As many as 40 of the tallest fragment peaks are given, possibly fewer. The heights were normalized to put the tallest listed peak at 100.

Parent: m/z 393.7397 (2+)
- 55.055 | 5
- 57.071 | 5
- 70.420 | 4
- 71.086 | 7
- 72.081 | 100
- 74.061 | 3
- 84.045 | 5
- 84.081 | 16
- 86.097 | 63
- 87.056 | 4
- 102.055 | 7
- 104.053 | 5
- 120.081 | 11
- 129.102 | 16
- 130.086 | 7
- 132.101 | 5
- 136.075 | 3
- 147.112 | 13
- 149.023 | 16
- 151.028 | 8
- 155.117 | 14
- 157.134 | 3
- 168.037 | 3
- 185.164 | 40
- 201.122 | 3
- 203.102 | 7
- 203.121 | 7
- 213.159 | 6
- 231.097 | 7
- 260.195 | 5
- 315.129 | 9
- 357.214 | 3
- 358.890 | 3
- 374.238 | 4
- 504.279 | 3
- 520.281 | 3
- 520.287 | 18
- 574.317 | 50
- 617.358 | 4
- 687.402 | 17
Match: VLAENLK 0.98
Modifications: none
Monoisotopic mass: 785.4647 Da
Bonds covered: 5 of 6
Order not fixed by the main ion series: A3-E4
Ions assigned:
72.081	Imm-V
84.045	Imm-E-H2O
84.081	Imm-K-NH3
86.097	Imm-L/I
87.056	Imm-N
102.055	Imm-E
129.102	y1-H2O
130.086	y1-NH3
147.112	y1
185.164	a2
213.159	b2
260.195	y2
315.129	AEN internal
357.214	y3-NH3
374.238	y3
574.317	y5
687.402	y6

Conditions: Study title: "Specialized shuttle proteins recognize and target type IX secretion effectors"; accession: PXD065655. The sample derives from Flavobacterium johnsoniae. Recorded for this sample: strain: CJ1827 (streptomycin-resistant derivative of ATCC 17061); material: cell lysate; medium: Casitone Yeast Extract (CYE); extract: anti-GFP co-immunoprecipitation after DSSO cross-linking. Digestion of the proteins employed trypsin. The spectra were recorded on Q Exactive Plus. The software merged each recognised isotope cluster into one peak at charge 1.